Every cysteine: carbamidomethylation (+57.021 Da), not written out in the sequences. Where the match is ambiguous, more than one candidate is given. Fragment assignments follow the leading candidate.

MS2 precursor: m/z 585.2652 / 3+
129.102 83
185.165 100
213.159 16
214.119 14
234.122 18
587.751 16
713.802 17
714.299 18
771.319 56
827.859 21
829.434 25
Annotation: 713.802 -> y11 2+; 771.319 -> y12 2+; 827.859 -> y13 2+; 213.159 -> b2; 185.165 -> a2; 714.299 -> y11 2+ isotope
Candidate peptides:
1. VLDANNCDYEQKER [0.60]

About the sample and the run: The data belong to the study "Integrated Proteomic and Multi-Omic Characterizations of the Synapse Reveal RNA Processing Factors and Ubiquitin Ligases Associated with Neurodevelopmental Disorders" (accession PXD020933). The study's record names Homo sapiens and Mus musculus. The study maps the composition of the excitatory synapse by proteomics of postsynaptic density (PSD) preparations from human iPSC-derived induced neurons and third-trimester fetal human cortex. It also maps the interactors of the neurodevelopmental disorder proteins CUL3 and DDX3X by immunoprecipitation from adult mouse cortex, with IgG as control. Conditions of this sample: material: fetal cortex; time: third trimester; extract: postsynaptic density fraction. Proteolysis was carried out with trypsin. MS2 spectra: HCD, acquired on Q Exactive.